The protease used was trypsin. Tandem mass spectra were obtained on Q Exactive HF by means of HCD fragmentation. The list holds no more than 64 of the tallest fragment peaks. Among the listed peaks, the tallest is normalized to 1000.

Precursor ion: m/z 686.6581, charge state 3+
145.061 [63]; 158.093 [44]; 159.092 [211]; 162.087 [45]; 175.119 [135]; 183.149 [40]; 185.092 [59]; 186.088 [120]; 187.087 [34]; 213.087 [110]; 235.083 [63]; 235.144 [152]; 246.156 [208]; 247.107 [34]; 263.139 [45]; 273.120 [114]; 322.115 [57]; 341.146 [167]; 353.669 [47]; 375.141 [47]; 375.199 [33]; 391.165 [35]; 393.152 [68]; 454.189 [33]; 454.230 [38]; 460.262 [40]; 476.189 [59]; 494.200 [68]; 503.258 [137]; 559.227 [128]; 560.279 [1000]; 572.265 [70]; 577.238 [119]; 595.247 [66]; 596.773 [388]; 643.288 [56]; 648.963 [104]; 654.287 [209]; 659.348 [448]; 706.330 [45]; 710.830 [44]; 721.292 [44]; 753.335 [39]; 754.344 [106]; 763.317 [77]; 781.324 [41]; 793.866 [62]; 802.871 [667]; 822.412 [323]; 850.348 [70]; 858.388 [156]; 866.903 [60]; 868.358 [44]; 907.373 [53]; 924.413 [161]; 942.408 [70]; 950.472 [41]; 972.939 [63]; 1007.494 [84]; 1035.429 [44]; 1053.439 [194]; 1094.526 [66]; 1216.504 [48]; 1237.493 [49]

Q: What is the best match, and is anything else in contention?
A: IPDQPSLDGNTVDMDRER
Confidence: 99%
Also possible: n/a

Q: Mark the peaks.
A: 158.09 is y1-NH3, 175.12 is y1, 183.15 is a2, 273.12 is internal-GNT, 341.15 is internal-PDQ, 353.67 is y5++, 454.23 is b4, 460.26 is y3, 596.77 is y10++, 648.96 is y17+++, 654.29 is y11++, 706.33 is y5, 710.83 is y12++, 754.34 is y13++, 793.87 is y14-H2O++, 802.87 is y14++, 858.39 is y15-NH3++, 866.90 is y15++, 924.41 is y16++, 972.94 is y17++